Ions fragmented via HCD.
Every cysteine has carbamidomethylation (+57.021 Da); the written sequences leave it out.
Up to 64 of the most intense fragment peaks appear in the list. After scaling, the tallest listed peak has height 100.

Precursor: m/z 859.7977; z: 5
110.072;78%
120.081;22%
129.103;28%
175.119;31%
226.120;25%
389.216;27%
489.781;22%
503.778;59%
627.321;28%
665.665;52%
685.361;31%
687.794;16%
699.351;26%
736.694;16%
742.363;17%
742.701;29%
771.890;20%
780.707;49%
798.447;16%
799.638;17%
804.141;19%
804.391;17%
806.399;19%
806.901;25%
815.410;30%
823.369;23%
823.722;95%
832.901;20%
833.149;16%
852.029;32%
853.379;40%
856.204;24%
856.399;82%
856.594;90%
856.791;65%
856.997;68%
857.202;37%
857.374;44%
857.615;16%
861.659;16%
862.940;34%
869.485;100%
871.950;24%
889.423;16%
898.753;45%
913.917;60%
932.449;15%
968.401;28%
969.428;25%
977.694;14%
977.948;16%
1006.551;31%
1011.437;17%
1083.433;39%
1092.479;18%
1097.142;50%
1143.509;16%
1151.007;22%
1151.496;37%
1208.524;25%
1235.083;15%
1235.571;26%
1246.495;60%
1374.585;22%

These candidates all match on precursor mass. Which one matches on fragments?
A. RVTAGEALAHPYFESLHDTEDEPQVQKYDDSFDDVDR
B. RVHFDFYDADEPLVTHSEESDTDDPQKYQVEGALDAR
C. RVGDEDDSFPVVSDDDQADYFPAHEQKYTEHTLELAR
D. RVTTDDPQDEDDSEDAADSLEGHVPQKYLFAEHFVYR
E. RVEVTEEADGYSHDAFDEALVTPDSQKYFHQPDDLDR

Candidate A: RVTAGEALAHPYFESLHDTEDEPQVQKYDDSFDDVDR.

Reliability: 99%
Annotated peaks:
mz,ion
110.072,H immonium
120.081,F immonium
175.119,y1
226.120,internal PQ
389.216,y3
503.778,b10^2
627.321,b17^3
665.665,b18^3
685.361,b7
687.794,y11^2
699.351,b19^3
742.363,b20^3
742.701,b20^3 M+1
771.890,b14^2
780.707,b21^3
798.447,b8
806.399,b15-H2O^2
806.901,b15-NH3^2
815.410,b15^2
823.722,b22^3
853.379,y7
856.204,precursor-H2O^5
856.399,precursor-NH3^5
856.594,precursor-NH3^5 M+1
856.791,precursor-NH3^5 M+2
856.997,precursor-NH3^5 M+3
862.940,b16-H2O^2
869.485,b9
871.950,b16^2
898.753,b24^3
913.917,y15^2
968.401,y8
969.428,y16-H2O^2
1006.551,b10
1083.433,y9
1097.142,y27^3
1151.007,y19^2
1208.524,y20^2
1235.083,b22^2
1246.495,y10
1374.585,y11